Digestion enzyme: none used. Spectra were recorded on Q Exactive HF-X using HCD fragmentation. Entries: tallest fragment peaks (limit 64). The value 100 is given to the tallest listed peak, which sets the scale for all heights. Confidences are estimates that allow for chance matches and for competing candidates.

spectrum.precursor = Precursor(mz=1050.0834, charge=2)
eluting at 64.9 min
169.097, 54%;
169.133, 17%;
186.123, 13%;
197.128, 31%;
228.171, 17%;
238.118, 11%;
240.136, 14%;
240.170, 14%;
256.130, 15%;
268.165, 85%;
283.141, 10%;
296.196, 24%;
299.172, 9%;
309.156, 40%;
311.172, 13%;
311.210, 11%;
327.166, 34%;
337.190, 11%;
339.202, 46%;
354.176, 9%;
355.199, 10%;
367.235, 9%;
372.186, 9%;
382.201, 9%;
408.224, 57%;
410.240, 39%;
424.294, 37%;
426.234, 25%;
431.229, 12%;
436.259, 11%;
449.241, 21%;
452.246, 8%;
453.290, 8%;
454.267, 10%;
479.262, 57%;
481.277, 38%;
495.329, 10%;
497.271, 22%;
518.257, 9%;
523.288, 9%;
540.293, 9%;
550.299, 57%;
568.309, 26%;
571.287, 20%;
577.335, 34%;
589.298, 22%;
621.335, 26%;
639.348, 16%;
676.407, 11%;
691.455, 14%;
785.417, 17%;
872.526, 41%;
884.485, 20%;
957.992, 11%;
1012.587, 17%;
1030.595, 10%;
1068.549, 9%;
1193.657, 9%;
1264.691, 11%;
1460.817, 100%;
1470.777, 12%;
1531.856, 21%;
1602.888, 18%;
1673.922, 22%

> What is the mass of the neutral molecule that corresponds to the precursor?
2098.152 Da, the result of (m/z minus 1.00728) times 2.

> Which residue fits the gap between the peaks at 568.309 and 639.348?
Difference 71.039, in line with alanine (A) (residue mass 71.037).

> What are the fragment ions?
449.241 [y4], 577.335 [y5], 676.407 [y6], 872.526 [y8], 1030.595 [y10], 1193.657 [y11], 1264.691 [y12], 1460.817 [y14], 1531.856 [y15], 1602.888 [y16], 1673.922 [y17], 256.130 [b3], 327.166 [b4], 426.234 [b5], 497.271 [b6], 568.309 [b7], 639.348 [b8], 431.229 [y4-H2O], 1012.587 [y10-H2O], 238.118 [b3-H2O], 309.156 [b4-H2O], 408.224 [b5-H2O], 479.262 [b6-H2O], 550.299 [b7-H2O], 621.335 [b8-H2O], 299.172 [a4], 169.097 [internal AP], 169.133 [internal PV-CO], 197.128 [internal PV], 228.171 [internal VK], 240.136 [internal APA], 268.165 [internal PAV], 296.196 [internal PVV], 311.172 [internal AAAP], 339.202 [internal APAV], 355.199 [internal SAPV], 367.235 [internal APVV], 410.240 [internal PAVAA], 424.294 [internal PVVK], 481.277 [internal PAVAAA], 589.298 [internal PVAYSA]

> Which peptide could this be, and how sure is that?
SAPAVAAAPVAYSAPVVKPVAY, high

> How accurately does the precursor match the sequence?
m/z (calc) = 1050.0804; error = +2.8 ppm.

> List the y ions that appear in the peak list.
y4, y5, y6, y8, y10, y11, y12, y14, y15, y16 and y17.